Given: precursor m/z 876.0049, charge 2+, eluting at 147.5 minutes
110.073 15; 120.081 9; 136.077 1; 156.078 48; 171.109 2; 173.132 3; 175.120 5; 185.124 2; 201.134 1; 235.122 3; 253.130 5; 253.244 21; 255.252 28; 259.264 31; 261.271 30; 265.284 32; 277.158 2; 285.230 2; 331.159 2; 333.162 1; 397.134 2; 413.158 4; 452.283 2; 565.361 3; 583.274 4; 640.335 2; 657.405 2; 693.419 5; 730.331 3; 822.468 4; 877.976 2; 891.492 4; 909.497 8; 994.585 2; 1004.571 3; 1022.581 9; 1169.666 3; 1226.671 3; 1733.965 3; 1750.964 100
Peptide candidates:
1) (tmtpro)-DYGVLLEGAGIALR: 0.60
Neutral mass: 1749.995 Da
Labelled peaks:
110.073 15 "n/a"; 120.081 9 "n/a"; 136.077 1 "imm(Y)"; 156.078 48 "n/a"; 171.109 2 "n/a"; 173.132 3 "n/a"; 175.120 5 "y1"; 185.124 2 "n/a"; 201.134 1 "n/a"; 235.122 3 "n/a"; 253.130 5 "n/a"; 253.244 21 "n/a"; 255.252 28 "n/a"; 259.264 31 "n/a"; 261.271 30 "n/a"; 265.284 32 "n/a"; 277.158 2 "n/a"; 285.230 2 "n/a"; 331.159 2 "n/a"; 333.162 1 "n/a"; 397.134 2 "n/a"; 413.158 4 "n/a"; 452.283 2 "n/a"; 565.361 3 "n/a"; 583.274 4 "n/a"; 640.335 2 "b3"; 657.405 2 "y7"; 693.419 5 "n/a"; 730.331 3 "n/a"; 822.468 4 "n/a"; 877.976 2 "n/a"; 891.492 4 "n/a"; 909.497 8 "n/a"; 994.585 2 "y10-H2O"; 1004.571 3 "n/a"; 1022.581 9 "n/a"; 1169.666 3 "n/a"; 1226.671 3 "n/a"; 1733.965 3 "n/a"; 1750.964 100 "n/a"

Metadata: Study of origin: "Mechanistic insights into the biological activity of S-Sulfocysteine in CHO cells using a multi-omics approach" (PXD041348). The sample comes from Cricetulus griseus. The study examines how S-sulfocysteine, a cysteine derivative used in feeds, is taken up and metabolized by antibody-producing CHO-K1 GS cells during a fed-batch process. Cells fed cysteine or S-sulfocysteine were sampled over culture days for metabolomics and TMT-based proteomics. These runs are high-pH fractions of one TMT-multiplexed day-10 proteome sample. Sample details: run type: fraction series; strain: CHO-K1 GS; material: cells; extract: tryptic peptides, high pH reversed-phase fraction; fraction: fraction 3. The proteins underwent trypsin digestion. Acquisition instrument: timsTOF Pro.